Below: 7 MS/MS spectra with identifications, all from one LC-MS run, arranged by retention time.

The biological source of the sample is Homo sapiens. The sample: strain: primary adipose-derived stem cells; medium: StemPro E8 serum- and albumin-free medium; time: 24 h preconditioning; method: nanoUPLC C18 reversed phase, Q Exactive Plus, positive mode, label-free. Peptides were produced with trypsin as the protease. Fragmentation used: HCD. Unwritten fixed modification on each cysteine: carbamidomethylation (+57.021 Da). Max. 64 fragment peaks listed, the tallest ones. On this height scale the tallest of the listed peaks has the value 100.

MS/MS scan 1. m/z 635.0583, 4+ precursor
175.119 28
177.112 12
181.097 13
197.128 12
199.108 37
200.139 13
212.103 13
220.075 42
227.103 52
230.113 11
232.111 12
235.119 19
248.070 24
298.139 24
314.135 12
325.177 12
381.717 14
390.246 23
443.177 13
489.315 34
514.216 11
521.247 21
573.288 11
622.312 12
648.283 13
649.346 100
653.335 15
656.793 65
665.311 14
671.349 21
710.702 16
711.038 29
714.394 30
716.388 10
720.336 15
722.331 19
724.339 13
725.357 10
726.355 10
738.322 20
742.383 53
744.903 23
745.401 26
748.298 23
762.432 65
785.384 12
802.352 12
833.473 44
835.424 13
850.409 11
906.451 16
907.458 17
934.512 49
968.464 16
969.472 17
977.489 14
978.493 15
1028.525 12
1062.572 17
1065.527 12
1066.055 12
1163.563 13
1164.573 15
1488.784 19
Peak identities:
390.246,y(3)+ +SRK
489.315,y(4)+ +V
649.346,y(5)+ +C
325.177,y(5)++
762.432,y(6)+ +L
381.717,y(6)++
833.473,y(7)+ +A
934.512,y(8)+ +T
1062.572,y(9)+ +Q
785.384,y(13)++
1028.525,y(17)++
573.288,y(19)++++ +PH
248.070,b(2)+ +CS
656.793,b(11)++
738.322,b(12)++ +Y
802.352,b(13)++ +Q
745.401,y(6)-NH3+
726.355,y(12)-NH3++
648.283,b(11)-NH3++
220.075,a(2)+
212.103,internal-TQ-H2O
230.113,internal-TQ
235.119,internal-PH
622.312,internal-PHKVC
Best match: CSPHKVCVTQDYQTALCVSRK
Reliability: 0.99
Mods: only the fixed ones | Elemental formula: C105H173N33O34S3 | Cleavages seen: 11 of 20

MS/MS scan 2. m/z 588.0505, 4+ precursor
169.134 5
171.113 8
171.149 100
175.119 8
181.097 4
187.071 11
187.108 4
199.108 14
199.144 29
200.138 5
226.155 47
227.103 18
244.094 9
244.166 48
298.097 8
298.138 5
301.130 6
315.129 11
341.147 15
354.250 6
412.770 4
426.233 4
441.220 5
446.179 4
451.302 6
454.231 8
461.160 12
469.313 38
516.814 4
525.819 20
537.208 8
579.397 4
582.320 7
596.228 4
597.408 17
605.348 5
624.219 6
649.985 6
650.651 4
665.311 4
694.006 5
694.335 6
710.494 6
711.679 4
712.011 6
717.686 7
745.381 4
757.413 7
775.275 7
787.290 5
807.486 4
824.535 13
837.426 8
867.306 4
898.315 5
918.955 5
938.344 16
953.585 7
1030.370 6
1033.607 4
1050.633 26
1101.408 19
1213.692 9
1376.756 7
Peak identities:
244.166,y(2)+ +PK
469.313,y(4)+ +PK
597.408,y(5)+ +K
710.494,y(6)+ +I
824.535,y(7)+ +N
412.770,y(7)++
953.585,y(8)+ +E
1050.633,y(9)+ +P
525.819,y(9)++
1213.692,y(10)+ +Y
1376.756,y(11)+ +Y
757.413,y(12)++ +H
837.426,y(13)++ +C
918.955,y(14)++ +Y
694.006,y(16)+++ +DQ
717.686,y(17)+++ +A
199.144,b(2)+ +VV
226.155,y(2)-H2O+
354.250,y(3)-H2O+
451.302,y(4)-H2O+
1033.607,y(9)-NH3+
516.814,y(9)-H2O++
171.149,a(2)+
171.113,internal-VA
187.071,internal-AD
199.108,internal-PE-CO
227.103,internal-PE
244.094,internal-DQ
298.097,internal-CH
301.130,internal-HY
315.129,internal-ADQ
341.147,internal-PEN
454.231,internal-PENI
461.160,internal-YCH
624.219,internal-YCHY
694.335,y(16)+++ 13C
Best match: VVADQYCHYYPENIKPKPK
Reliability: 0.99
Mods: only the fixed ones | Elemental formula: C108H161N27O30S | Cleavages seen: 14 of 18

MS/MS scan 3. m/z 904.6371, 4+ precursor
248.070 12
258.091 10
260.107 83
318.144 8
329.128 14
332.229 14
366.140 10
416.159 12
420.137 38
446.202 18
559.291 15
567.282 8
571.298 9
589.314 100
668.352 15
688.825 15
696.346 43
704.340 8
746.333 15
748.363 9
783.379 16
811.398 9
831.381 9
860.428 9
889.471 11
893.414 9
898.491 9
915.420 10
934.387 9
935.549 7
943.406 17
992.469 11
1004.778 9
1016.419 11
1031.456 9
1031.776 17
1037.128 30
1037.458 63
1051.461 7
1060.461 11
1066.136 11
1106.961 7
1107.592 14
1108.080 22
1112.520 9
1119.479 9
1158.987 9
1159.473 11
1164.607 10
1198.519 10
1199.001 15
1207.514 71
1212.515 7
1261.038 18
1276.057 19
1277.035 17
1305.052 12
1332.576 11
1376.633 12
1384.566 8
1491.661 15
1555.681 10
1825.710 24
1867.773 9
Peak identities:
332.229,y(3)+ +KGK
589.314,y(5)+ +PC
704.340,y(6)+ +D
567.282,y(9)++ +CLR
1376.633,y(11)+ +NE
688.825,y(11)++
1491.661,y(12)+ +D
746.333,y(12)++
1867.773,y(15)+ +CTD
934.387,y(15)++
1158.987,y(19)++
1207.514,y(20)++ +P
1332.576,y(22)++ +LH
1004.778,y(25)+++ +GYQ
1037.128,y(26)+++ +P
1066.136,y(27)+++ +S
1119.479,y(28)+++ +C
260.107,b(2)+ +CV
420.137,b(3)+ +C
1106.961,y(18)-NH3++
1198.519,y(20)-H2O++
1199.001,y(20)-NH3++
248.070,internal-CS
258.091,internal-PC
318.144,internal-PGY
446.202,internal-PGYQ
559.291,internal-PGYQL
696.346,internal-PGYQLH
1037.458,y(26)+++ 13C
Best match: CVCSPGYQLHPSQAYCTDDNECLRDPCKGK
Reliability: 0.99
Mods: only the fixed ones | Elemental formula: C147H227N45O52S5 | Cleavages seen: 14 of 29

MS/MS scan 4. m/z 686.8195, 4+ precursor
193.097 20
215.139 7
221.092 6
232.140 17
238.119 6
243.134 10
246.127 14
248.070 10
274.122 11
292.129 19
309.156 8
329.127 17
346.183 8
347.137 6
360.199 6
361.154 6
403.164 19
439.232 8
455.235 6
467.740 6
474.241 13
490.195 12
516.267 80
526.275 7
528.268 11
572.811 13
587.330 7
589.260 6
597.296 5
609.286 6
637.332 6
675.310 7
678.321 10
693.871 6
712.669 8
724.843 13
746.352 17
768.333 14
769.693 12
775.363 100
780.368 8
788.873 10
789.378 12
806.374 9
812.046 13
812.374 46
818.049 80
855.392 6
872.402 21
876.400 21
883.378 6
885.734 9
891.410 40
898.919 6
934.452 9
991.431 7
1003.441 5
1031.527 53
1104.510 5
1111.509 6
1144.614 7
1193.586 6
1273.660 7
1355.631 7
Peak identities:
232.140,y(2)+ +GR
346.183,y(3)+ +N
474.241,y(4)+ +Q
587.330,y(5)+ +L
876.400,y(7)+ +EC
991.431,y(8)+ +D
1104.510,y(9)+ +I
768.333,y(12)++ +CRD
883.378,y(14)++ +TE
589.260,y(14)+++
712.669,y(17)+++ +LTR
746.352,y(18)+++ +T
775.363,y(19)+++ +S
818.049,y(20)+++ +Q
872.402,y(21)+++ +Y
891.410,y(22)+++ +G
292.129,b(3)+ +AGY
1003.441,y(16)-NH3++
274.122,b(3)-H2O+
403.164,b(4)-NH3+
490.195,b(5)-NH3+
193.097,internal-GY-CO
215.139,internal-TL
221.092,internal-GY
Best match: AGYQSTLTRTECRDIDECLQNGR at M+1
Reliability: 0.90
Mods: only the fixed ones | Elemental formula: C109H179N37O42S2 | Cleavages seen: 15 of 22

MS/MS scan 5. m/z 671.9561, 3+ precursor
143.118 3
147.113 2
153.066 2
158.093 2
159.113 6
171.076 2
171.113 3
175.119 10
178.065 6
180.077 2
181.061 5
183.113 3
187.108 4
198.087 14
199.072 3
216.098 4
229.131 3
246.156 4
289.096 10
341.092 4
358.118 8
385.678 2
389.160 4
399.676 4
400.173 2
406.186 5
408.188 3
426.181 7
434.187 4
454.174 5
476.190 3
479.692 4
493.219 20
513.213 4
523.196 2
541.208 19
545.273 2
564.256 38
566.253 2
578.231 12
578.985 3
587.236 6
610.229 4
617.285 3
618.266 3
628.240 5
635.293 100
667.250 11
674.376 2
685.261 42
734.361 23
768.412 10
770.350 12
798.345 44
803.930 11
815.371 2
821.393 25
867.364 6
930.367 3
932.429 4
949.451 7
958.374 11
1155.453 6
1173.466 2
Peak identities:
175.119,y(1)+ +R
246.156,y(2)+ +A
406.186,y(3)+ +C
493.219,y(4)+ +S
564.256,y(5)+ +A
635.293,y(6)+ +A
734.361,y(7)+ +V
821.393,y(8)+ +S
949.451,y(9)+ +Q
158.093,y(1)-NH3+
229.131,y(2)-NH3+
389.160,y(3)-NH3+
476.190,y(4)-NH3+
617.285,y(6)-H2O+
618.266,y(6)-NH3+
932.429,y(9)-NH3+
143.118,internal-GL-CO
159.113,internal-SV-CO
171.113,internal-GL
187.108,internal-SV
198.087,internal-QS-H2O
216.098,internal-QS
289.096,internal-CQ
Best match: [+42.0106]-CGVMASSGLCQSVAASCAR
Reliability: 0.99
Mods: acetylation on the N-terminus | Elemental formula: C77H132N26O29S4 | Cleavages seen: 9 of 18

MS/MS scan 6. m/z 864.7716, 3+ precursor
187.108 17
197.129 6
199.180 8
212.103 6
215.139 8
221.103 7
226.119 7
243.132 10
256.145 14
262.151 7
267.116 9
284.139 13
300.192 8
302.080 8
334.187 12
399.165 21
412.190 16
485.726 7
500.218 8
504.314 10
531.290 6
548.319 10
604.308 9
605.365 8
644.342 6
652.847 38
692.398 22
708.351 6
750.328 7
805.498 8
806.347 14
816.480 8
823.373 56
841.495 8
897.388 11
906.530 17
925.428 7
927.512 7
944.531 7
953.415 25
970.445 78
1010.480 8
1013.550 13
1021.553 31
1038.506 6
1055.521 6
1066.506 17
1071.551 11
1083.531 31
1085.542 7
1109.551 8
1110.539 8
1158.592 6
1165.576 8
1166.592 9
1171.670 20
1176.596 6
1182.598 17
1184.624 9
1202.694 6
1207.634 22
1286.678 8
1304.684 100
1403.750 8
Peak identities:
504.314,y(4)+
605.365,y(5)+ +T
692.398,y(6)+ +S
906.530,y(8)+ +TL
1021.553,y(9)+ +D
1207.634,y(10)+ +W
1304.684,y(11)+ +P
652.847,y(11)++
1403.750,y(12)+ +V
1286.678,y(11)-H2O+
644.342,y(11)-NH3++
399.165,internal-PWD
500.218,internal-PWDT
Best match: [+42.0106]-M[+15.9949]HITLCDFIVPWDTLSTTQKK
Reliability: 0.90
Mods: acetylation on the N-terminus and oxidation on M1 | Elemental formula: C116H182N28O35S2 | Cleavages seen: 8 of 20

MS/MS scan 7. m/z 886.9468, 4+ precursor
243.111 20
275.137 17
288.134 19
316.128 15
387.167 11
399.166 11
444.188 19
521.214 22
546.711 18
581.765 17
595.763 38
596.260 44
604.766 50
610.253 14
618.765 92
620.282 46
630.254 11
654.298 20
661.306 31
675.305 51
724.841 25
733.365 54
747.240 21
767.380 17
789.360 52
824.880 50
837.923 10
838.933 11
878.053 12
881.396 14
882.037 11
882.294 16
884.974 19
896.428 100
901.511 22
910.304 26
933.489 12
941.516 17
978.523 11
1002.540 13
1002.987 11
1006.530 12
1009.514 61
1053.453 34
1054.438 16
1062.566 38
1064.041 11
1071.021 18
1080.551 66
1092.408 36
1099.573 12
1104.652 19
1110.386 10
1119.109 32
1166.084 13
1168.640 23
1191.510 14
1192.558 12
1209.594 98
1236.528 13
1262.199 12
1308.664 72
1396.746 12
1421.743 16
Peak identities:
901.511,y(8)+
1396.746,y(12)+
884.974,y(15)++ +CVL
941.516,y(16)++ +L
1062.566,y(18)++ +NQ
1119.109,y(19)++ +L
1168.640,y(20)++ +V
747.240,b(6)+
910.304,b(7)+ +Y
1092.408,b(9)-H2O+
Best match: [+43.0058]-MPCAEDYLSVVLNQLCVLHEKTPVSDRVTK
Reliability: 0.90
Mods: carbamylation on the N-terminus | Elemental formula: C152H250N42O49S3 | Cleavages seen: 9 of 29